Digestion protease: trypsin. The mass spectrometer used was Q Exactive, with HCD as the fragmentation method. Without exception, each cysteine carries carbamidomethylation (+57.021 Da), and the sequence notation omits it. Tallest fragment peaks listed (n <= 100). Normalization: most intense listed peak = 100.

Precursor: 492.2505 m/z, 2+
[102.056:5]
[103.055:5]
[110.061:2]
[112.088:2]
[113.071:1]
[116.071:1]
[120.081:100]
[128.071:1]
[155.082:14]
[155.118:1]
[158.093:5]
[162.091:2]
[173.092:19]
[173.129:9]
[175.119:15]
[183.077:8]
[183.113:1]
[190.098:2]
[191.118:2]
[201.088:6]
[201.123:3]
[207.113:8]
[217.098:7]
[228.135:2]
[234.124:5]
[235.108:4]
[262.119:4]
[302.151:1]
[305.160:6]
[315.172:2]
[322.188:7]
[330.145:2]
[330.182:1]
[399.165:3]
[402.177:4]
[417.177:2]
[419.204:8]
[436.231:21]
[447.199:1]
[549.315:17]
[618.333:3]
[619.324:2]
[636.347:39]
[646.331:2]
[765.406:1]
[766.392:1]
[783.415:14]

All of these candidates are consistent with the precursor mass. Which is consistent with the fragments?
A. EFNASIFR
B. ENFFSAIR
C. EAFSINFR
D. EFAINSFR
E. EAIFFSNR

Candidate C, EAFSINFR.

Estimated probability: 0.99
Labelled peaks: {"120.081": "imm. F", "636.347": "y5", "436.231": "y3", "173.092": "a2", "549.315": "y4", "175.119": "y1", "783.415": "y6", "173.129": "int. SI-CO", "183.077": "b2-H2O", "207.113": "int. FS-CO", "419.204": "y3-NH3", "217.098": "int. FS-H2O", "322.188": "y2", "305.160": "y2-NH3", "201.088": "b2", "234.124": "int. NF-CO", "102.056": "a1", "158.093": "y1-NH3", "235.108": "int. FS", "262.119": "int. NF", "201.123": "int. SI", "618.333": "y5-H2O", "619.324": "y5-NH3", "330.145": "b3-H2O", "112.088": "imm. R-NH3", "228.135": "int. IN", "417.177": "b4-H2O", "765.406": "y6-H2O", "183.113": "int. SI-H2O", "766.392": "y6-NH3"}